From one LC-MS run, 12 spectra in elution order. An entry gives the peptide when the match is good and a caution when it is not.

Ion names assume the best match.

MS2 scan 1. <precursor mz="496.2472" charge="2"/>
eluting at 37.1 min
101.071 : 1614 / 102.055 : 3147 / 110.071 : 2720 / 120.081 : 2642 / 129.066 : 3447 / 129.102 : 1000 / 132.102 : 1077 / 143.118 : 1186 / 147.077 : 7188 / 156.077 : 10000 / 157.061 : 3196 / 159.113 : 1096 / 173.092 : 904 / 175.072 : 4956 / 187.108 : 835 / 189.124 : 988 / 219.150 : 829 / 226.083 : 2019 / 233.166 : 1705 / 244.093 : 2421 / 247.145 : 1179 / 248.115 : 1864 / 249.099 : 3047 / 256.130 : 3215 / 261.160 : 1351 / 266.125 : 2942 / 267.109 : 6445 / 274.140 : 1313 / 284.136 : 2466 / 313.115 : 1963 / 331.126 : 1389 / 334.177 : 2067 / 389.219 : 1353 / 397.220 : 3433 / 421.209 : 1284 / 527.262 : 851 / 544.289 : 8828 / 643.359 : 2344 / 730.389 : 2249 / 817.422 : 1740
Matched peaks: 156.08 = y1 +H, 284.14 = y2 +Q, 397.22 = y3 +L, 544.29 = y4 +F, 643.36 = y5 +V, 730.39 = y6 +S, 817.42 = y7 +S, 175.07 = b2 +SS, 266.13 = y2-H2O, 267.11 = y2-NH3, 527.26 = y4-NH3, 157.06 = b2-H2O, 244.09 = b3-H2O, 331.13 = b4-H2O, 147.08 = a2, 159.11 = int(SV-CO), 187.11 = int(SV), 219.15 = int(VF-CO), 233.17 = int(FL-CO), 247.15 = int(VF), 256.13 = int(SSV-H2O), 261.16 = int(FL), 274.14 = int(SSV), 334.18 = int(SVF), 389.22 = int(FLQ), 421.21 = int(SSVF), 101.07 = immonium Q, 110.07 = immonium H, 120.08 = immonium F
Best hit: SSSSVFLQH, probability 0.99
Cleavages seen: 7 of 8

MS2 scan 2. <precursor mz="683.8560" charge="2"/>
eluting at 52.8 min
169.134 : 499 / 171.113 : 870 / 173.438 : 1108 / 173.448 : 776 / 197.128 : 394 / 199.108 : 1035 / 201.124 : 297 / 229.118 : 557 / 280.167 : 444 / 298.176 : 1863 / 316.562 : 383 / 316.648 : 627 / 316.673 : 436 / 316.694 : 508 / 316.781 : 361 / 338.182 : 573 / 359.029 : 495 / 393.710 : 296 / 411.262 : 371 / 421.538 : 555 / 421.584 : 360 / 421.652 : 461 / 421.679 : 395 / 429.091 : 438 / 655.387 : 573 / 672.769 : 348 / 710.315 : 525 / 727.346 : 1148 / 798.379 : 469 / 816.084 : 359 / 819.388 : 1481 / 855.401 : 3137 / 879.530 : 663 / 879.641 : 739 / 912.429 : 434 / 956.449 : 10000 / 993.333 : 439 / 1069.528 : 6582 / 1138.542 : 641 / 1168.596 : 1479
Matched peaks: no ion series assigned
Best hit: not identified

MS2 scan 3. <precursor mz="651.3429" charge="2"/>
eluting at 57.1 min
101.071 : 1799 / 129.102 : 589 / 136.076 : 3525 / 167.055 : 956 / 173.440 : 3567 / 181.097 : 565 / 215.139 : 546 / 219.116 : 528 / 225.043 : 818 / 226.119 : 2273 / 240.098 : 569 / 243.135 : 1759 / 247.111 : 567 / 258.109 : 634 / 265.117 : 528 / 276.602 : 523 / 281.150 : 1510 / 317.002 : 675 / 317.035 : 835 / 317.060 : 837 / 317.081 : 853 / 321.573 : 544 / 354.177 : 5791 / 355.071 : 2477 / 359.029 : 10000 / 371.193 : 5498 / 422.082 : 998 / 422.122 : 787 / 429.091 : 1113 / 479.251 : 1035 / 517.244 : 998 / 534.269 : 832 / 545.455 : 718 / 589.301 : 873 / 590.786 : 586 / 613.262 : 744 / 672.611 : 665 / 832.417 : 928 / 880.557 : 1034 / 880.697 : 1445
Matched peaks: 281.15 = y2 +YV, 479.25 = y4 +PT, 832.42 = y7 +PQQ, 243.14 = b2 +IE, 371.19 = b3 +Q, 589.30 = y5-H2O, 215.14 = a2, 354.18 = int(PQQ), 101.07 = immonium Q, 136.08 = immonium Y
Best hit: IEQVPQQPTYV, probability 0.90
Cleavages seen: 5 of 10

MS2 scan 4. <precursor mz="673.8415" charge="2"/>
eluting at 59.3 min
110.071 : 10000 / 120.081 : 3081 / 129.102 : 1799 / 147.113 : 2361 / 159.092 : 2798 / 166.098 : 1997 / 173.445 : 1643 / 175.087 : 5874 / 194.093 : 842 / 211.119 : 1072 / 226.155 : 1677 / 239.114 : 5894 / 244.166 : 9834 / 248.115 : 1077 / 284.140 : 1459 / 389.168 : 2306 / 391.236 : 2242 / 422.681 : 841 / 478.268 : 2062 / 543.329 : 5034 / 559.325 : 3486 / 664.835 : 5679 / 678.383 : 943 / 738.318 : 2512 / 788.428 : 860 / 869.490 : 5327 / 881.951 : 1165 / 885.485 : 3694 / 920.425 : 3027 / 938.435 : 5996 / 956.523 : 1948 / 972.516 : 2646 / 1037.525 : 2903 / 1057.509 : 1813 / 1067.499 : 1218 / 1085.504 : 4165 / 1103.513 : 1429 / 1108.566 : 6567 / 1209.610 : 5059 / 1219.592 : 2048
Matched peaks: 147.11 = y1 +K, 244.17 = y2 +P, 391.24 = y3 +F, 478.27 = y4 +S, 678.38 = y6 +SL, 1037.53 = y10, 1108.57 = y11 +A, 1209.61 = y12 +T, 239.11 = b2 +HT, 1103.51 = b11, 129.10 = y1-H2O, 226.16 = y2-H2O, 788.43 = y7-H2O, 738.32 = b8-H2O, 938.44 = b10-H2O, 1085.50 = b11-H2O, 211.12 = a2, 664.84 = precursor-H2O^2+, 110.07 = immonium H, 120.08 = immonium F
Best hit: HTAGSSQSLSFPK, probability 0.99
Cleavages seen: 8 of 12

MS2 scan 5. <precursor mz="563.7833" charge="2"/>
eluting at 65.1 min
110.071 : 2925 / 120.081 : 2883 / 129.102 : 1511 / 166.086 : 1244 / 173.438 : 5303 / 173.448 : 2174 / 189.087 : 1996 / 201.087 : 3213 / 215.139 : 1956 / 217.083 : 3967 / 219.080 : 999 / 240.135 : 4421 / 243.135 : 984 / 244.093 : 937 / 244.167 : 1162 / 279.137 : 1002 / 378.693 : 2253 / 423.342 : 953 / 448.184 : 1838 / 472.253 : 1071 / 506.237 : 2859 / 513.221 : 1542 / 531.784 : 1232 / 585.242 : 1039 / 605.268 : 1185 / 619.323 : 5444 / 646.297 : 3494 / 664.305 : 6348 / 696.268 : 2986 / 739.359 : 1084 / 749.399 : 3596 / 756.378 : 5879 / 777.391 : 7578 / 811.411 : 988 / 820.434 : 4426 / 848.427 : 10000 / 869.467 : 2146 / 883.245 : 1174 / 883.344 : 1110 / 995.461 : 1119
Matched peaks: 279.14 = y2 +M[Oxidation]L, 506.24 = b4, 664.31 = b6 +AS, 777.39 = b7 +L, 848.43 = b8 +A, 995.46 = b9 +M[Oxidation], 215.14 = y2-CH4SO, 646.30 = b6-H2O, 749.40 = a7, 820.43 = a8, 531.78 = precursor-CH4SO^2+
Best hit: RAYDASLAM[Oxidation]L, probability 0.95
Cleavages seen: 5 of 9

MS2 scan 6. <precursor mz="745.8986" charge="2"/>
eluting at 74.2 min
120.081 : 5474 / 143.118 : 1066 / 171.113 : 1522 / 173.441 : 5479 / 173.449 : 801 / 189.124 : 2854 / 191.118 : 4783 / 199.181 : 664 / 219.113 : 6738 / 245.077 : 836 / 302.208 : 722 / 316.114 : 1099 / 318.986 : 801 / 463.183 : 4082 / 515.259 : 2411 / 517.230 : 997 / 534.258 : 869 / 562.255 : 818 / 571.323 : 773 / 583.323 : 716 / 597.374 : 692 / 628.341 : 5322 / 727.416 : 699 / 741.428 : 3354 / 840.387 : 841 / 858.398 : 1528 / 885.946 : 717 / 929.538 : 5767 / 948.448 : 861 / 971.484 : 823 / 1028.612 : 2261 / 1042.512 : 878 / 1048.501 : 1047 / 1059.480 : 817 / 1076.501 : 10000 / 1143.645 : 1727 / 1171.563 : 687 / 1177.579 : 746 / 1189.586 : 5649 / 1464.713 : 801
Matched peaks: 189.12 = y2 +GL, 302.21 = y3 +I, 929.54 = y10, 1028.61 = y11 +V, 1143.65 = y12 +D, 219.11 = b2 +FA, 463.18 = b4 +ED, 562.26 = b5 +V, 948.45 = b9, 1076.50 = b11 +GA, 1189.59 = b12 +I, 171.11 = y2-H2O, 1059.48 = b11-NH3, 191.12 = a2, 534.26 = a5, 1048.50 = a11, 245.08 = int(ED), 316.11 = int(AED), 120.08 = immonium F
Best hit: FAEDVGSNKGAIIGL, probability 0.99
Cleavages seen: 8 of 14

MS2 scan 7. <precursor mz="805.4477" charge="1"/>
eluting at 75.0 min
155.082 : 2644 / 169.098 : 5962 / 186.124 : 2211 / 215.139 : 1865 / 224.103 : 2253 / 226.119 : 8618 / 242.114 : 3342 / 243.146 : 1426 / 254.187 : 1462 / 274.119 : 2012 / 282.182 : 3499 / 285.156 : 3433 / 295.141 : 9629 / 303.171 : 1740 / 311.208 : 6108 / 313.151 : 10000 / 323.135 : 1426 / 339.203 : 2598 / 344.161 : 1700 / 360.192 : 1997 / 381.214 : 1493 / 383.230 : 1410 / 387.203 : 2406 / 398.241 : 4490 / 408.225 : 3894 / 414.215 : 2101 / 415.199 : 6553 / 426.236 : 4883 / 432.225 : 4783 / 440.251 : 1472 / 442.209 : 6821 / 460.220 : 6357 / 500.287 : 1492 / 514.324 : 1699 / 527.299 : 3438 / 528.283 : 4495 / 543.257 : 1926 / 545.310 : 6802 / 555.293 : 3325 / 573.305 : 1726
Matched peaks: 514.32 = y5, 460.22 = b5, 573.31 = b6 +I, 215.14 = y2-H2O, 442.21 = b5-H2O, 555.29 = b6-H2O, 432.23 = a5, 545.31 = a6
Best hit: FSGPAITL, probability 0.90 / PAGSFLLT, probability 0.05
The evidence is split between these peptides.
Cleavages seen: 3 of 7

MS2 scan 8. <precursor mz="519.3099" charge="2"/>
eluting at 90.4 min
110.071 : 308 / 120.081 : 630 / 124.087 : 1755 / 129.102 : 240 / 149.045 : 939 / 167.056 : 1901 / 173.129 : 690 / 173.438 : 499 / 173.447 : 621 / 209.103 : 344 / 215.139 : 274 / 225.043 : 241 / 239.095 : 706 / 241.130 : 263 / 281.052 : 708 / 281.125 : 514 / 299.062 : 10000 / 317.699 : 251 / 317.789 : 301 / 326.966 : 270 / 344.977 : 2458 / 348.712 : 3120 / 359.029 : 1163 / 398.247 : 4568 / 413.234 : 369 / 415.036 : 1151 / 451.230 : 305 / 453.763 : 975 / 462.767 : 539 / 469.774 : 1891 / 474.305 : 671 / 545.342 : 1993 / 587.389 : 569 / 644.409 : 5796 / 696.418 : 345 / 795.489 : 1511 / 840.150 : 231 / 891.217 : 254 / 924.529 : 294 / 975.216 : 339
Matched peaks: 474.31 = y4, 587.39 = y5 +L, 795.49 = y7 +AH, 398.25 = y7^2+, 924.53 = y8 +E, 462.77 = y8^2+, 451.23 = b4, 129.10 = y1-H2O, 453.76 = y8-H2O^2+, 215.14 = a2, 110.07 = immonium H
Best hit: LEAHLAQKK, probability 0.75 / LEAHRIVSI, probability 0.05
The evidence is split between these peptides.

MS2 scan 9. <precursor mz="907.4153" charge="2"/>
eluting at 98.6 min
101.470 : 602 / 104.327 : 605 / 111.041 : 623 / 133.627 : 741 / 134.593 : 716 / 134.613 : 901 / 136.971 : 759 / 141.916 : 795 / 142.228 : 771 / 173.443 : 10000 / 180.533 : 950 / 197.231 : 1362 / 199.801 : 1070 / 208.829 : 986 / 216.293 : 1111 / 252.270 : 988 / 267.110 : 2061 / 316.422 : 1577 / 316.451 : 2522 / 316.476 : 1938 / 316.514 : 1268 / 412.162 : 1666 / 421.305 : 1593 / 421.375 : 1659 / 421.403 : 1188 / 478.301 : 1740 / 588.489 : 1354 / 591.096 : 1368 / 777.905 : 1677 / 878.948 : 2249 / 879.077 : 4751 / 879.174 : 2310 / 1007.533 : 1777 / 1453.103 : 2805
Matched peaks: no ion series assigned
Best hit: no peptide assigned

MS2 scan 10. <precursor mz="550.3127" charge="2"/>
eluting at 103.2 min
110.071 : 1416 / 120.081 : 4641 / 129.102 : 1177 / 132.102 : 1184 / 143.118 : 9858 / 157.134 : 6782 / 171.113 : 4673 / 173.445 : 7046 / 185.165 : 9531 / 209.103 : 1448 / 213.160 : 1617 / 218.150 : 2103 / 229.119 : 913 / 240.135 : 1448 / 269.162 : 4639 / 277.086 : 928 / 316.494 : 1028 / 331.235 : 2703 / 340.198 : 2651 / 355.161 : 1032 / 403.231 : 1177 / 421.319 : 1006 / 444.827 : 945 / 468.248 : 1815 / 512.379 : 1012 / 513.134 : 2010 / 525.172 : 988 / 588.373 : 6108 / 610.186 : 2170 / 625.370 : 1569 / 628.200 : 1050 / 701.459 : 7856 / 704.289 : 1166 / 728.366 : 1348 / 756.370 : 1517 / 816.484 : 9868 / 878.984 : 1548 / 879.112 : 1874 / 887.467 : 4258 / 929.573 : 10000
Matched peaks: 132.10 = y1 +L, 269.16 = y2 +H, 340.20 = y3 +A, 625.37 = y6 +TAI, 887.47 = y8 +FD, 213.16 = b2 +LV, 185.17 = a2, 110.07 = immonium H, 120.08 = immonium F
Best hit: LVFDTAIAHL, probability 0.95
Cleavages seen: 5 of 9
Probable second peptide in the scan: AVLDLGSLLAK [z=2] - 171.11 = b2, 218.15 = y2, 331.24 = y3, 588.37 = y6, 701.46 = y7, 816.48 = y8, 929.57 = y9

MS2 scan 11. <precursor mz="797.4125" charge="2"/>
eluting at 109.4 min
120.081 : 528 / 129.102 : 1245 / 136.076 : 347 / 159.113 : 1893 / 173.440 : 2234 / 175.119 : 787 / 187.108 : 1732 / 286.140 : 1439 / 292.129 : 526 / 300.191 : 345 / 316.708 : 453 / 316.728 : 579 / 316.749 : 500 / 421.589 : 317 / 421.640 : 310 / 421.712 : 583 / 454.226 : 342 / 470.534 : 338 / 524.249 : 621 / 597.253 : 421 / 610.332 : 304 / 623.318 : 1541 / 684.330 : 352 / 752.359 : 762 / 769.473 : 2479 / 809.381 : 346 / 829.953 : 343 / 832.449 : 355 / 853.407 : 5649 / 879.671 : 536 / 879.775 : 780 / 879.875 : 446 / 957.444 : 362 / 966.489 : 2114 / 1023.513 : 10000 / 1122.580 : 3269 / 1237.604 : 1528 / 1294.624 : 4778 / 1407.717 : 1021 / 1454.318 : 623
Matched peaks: 175.12 = y1 +R, 524.25 = y4 +FSD, 623.32 = y5 +V, 752.36 = y6 +E, 853.41 = y7 +T, 966.49 = y8 +I, 1023.51 = y9 +G, 1122.58 = y10 +V, 1237.60 = y11 +D, 1294.62 = y12 +G, 1407.72 = y13 +L, 187.11 = b2 +SV, 300.19 = b3 +L, 454.23 = b5-H2O, 159.11 = a2, 286.14 = int(LGD), 120.08 = immonium F
Best hit: SVLGDVGITEVFSDR, probability 0.99
Cleavages seen: 11 of 14

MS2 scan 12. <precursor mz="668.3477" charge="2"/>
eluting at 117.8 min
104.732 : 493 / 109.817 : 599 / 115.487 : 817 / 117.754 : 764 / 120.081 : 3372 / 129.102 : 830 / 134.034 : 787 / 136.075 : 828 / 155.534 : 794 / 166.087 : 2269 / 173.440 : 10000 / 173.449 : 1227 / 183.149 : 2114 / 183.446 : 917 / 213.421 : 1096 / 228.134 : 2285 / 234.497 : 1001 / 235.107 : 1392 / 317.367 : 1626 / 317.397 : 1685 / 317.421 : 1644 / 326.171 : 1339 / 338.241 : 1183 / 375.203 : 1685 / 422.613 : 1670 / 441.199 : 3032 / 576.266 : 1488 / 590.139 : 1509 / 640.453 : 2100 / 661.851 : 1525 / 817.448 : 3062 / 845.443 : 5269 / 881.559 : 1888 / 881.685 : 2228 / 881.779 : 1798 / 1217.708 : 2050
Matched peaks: no ion series assigned
Best hit: not identified

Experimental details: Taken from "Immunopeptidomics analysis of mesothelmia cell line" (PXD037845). Biological source: Homo sapiens. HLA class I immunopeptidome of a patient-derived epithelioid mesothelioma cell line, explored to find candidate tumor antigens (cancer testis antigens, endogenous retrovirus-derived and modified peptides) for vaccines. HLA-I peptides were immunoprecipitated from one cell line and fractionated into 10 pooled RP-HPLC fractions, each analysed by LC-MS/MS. The workflow contained no protease digestion step. Spectrometer: Orbitrap Fusion.